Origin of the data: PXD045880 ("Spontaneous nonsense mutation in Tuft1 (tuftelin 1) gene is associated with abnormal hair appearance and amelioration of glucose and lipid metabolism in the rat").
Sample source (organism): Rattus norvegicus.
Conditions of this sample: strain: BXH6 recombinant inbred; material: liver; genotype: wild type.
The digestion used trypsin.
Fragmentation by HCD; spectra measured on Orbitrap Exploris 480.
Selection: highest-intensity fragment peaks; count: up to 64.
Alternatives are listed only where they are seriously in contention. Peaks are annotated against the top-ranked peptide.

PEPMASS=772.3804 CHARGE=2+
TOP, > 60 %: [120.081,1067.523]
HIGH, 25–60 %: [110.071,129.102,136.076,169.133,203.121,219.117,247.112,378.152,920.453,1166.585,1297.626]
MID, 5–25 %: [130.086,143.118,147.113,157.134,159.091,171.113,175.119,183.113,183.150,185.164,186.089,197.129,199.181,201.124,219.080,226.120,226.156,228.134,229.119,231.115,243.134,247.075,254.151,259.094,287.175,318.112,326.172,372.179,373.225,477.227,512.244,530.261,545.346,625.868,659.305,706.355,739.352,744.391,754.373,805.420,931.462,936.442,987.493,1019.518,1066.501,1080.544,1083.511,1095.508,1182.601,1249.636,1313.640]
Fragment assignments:
- 120.08: Imm-F
- 175.12: y1
- 183.11: b2-CH4SO
- 219.12: a2
- 247.11: b2
- 318.11: int MEG
- 378.15: b3
- 477.23: b4
- 545.35: y5
- 805.42: y7
- 920.45: y8
- 1067.52: y9
- 1166.59: y10
- 1297.63: y11
Top hit: M(+15.99)VMVFDMEGLSLR
Estimated confidence: moderate, 75%
Not ruled out: MVM(+15.99)VFDMEGLSLR (very low, 15%)
Neutral mass: 1542.746 Da